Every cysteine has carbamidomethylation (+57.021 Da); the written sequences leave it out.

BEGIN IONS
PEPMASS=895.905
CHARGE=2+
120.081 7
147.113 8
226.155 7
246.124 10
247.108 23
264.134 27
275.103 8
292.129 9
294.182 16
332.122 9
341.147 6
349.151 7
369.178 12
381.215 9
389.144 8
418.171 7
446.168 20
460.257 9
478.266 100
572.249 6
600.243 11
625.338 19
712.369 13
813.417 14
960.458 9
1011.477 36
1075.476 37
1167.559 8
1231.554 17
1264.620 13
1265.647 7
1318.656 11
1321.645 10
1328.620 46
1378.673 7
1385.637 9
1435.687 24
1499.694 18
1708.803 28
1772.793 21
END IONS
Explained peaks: 120.081 imm F; 147.113 y1; 264.134 a2; 275.103 b2-17; 292.129 b2; 294.182 y2; 332.122 b3-17; 349.151 b3; 369.178 int PGVD; 381.215 y3; 389.144 b4-17; 446.168 b5-17; 460.257 y4-18; 478.266 y4; 600.243 b7-17; 625.338 y5; 712.369 y6; 813.417 y7; 960.458 y8; 1011.477 y9-64; 1075.476 y9; 1264.620 y12-64; 1321.645 y13-64; 1328.620 y12; 1378.673 y14-64; 1385.637 y13; 1435.687 y15-64; 1499.694 y15
Suggested sequence: QYGGGPGVDM(ox)TSFPSFK
Confidence: secure, 99%
Theoretical neutral mass: 1789.7981 Da
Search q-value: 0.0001
Source protein: ATP synthase-coupling factor 6, mitochondrial-like (LOC113506716, A0A7E5WWW9)
Species: Trichoplusia ni
Order not fixed by the main ion series: Q1-Y2, P6-V8

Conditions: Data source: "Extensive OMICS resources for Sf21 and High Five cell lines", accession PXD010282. The study covers Spodoptera frugiperda and Trichoplusia ni. Sample details: strain: High Five; material: cells; extract: tryptic peptides, high pH reversed-phase prefractionated; method: MaxQuant Andromeda peak list, HCD FTMS. Digestion was done with trypsin. These are deconvoluted peaks, so an ion of higher charge, the precursor included, can appear at its 1+ m/z.